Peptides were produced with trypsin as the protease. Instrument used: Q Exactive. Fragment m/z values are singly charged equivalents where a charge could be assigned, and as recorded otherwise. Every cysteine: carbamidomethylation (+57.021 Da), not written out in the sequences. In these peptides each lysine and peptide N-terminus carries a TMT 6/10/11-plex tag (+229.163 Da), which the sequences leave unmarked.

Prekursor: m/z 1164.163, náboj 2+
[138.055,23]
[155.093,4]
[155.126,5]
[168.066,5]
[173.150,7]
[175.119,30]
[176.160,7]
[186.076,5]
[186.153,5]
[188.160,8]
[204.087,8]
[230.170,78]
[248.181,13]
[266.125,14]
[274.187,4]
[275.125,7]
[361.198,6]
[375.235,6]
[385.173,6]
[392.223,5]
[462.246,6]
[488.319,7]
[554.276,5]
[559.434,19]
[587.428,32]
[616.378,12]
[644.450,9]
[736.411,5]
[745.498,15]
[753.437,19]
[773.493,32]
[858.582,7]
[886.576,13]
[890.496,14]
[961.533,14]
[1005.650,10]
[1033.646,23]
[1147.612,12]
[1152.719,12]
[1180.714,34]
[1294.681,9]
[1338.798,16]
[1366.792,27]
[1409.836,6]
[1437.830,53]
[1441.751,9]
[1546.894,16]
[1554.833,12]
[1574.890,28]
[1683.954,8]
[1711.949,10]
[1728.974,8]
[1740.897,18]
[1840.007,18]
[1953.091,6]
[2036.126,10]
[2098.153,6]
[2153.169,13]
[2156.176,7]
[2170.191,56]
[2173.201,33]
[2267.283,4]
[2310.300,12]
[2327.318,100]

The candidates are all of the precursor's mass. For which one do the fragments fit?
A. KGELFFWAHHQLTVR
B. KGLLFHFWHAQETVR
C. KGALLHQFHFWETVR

KGELFFWAHHQLTVR (A).

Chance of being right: 99%
Assignments: 175.12 y1; 230.17 tag ion; 266.13 int. HQ; 274.19 y2; 275.13 int. HH; 375.24 y3; 488.32 y4; 559.43 a1; 587.43 b1; 616.38 y5; 644.45 b2; 736.41 y6-NH3; 745.50 a3; 753.44 y6; 773.49 b3; 858.58 a4; 886.58 b4; 890.50 y7; 961.53 y8; 1005.65 a5; 1033.65 b5; 1147.61 y9; 1152.72 a6; 1180.71 b6; 1294.68 y10; 1338.80 a7; 1366.79 b7; 1409.84 a8; 1437.83 b8; 1441.75 y11; 1546.89 a9; 1554.83 y12; 1574.89 b9; 1683.95 a10; 1711.95 b10; 1740.90 y14; 1840.01 b11; 1953.09 b12; 2036.13 b13-H2O; 2327.32 parent